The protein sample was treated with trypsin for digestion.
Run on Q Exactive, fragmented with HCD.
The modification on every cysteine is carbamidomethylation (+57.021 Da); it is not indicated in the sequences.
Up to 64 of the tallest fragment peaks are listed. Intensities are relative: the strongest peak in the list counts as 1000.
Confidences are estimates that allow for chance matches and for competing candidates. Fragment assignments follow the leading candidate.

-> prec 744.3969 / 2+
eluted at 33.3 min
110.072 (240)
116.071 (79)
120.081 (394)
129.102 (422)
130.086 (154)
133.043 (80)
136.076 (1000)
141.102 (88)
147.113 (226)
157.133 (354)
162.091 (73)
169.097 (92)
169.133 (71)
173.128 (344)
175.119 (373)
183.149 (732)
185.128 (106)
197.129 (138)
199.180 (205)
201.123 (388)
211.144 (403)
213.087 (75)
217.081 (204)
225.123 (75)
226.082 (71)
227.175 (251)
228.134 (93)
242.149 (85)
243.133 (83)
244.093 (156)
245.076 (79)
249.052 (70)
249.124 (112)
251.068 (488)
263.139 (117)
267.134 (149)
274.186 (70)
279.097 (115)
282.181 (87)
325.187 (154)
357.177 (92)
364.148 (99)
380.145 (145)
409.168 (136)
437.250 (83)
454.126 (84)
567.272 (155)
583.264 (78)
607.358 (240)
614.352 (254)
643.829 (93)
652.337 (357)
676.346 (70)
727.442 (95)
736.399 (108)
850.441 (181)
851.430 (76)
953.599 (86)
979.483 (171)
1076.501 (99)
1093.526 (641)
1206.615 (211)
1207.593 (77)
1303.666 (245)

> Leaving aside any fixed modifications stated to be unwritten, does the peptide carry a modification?
No reportable modification.

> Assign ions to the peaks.
175.119 y1, 274.186 y2, 437.250 y3, 607.358 y5, 736.399 y6, 850.441 y7, 979.483 y8, 1093.526 y9, 1206.615 y10, 1303.666 y11, 652.337 y11^2, 185.128 b2, 282.181 b3, 1076.501 y9-NH3, 157.133 a2, 325.187 int(PLN), 357.177 int(LNE), 136.076 imm(Y)

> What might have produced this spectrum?
AIPLNENEGLYVR
Match confidence: 0.99

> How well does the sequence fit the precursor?
Against the calculated m/z of 744.3963, the error is +0.8 ppm.

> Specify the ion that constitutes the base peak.
m/z 136.076 represents imm(Y), namely the immonium ion of tyrosine.

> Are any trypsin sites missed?
Missed sites: 0.

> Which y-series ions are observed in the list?
y1, y2, y3, y5, y6, y7, y8, y9, y10 and y11.